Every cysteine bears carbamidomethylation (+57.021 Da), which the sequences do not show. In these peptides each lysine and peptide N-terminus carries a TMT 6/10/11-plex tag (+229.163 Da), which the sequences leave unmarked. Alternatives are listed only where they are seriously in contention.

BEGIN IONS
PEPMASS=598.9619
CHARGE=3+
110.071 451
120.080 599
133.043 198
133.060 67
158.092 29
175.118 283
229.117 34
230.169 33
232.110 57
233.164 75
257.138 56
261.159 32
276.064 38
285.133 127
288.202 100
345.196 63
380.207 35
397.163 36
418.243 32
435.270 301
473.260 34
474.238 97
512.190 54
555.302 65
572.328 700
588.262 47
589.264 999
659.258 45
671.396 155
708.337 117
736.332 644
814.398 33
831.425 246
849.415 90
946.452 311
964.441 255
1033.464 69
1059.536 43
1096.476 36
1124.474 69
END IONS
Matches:
1. DEDFIDCVHFIR, secure, 99%
Modifications: only the fixed ones
Elemental formula: C77[13C]4H120N19[15N]O24S
Monoisotopic mass: 1793.8610 Da
Mass error: +1.6 ppm
Bond coverage: 11 of 11
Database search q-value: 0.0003
From protein: Alanine--glyoxylate aminotransferase (NEMVEDRAFT_v1g170730, A7SHM7)
Residues: 78-89
Neutral mass: 1793.864 Da
Order taken from the database: none
Fragment matches:
m/z 110.071: Imm-H
m/z 120.080: Imm-F
m/z 133.043: Imm-C(cam)
m/z 158.092: y1-NH3
m/z 175.118: y1
m/z 229.117: internal ID
m/z 230.169: whole tag
m/z 233.164: internal FI-CO
m/z 257.138: internal HF-CO
m/z 261.159: internal FI
m/z 276.064: internal DC
m/z 285.133: internal HF
m/z 288.202: y2
m/z 345.196: b1
m/z 397.163: internal CVH
m/z 418.243: y3-NH3
m/z 435.270: y3
m/z 474.238: b2
m/z 512.190: internal DCVH
m/z 555.302: y4-NH3
m/z 572.328: y4
m/z 589.264: b3
m/z 671.396: y5
m/z 708.337: a4
m/z 736.332: b4
m/z 814.398: y6-NH3
m/z 831.425: y6
m/z 849.415: b5
m/z 946.452: y7
m/z 964.441: b6
m/z 1059.536: y8
m/z 1096.476: a7
m/z 1124.474: b7

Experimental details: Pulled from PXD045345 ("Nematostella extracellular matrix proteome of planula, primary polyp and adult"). Sample origin: Nematostella vectensis. Conditions of this sample: material: decellularized mesoglea (extracellular matrix). The digesting enzyme was trypsin. Run on Q Exactive.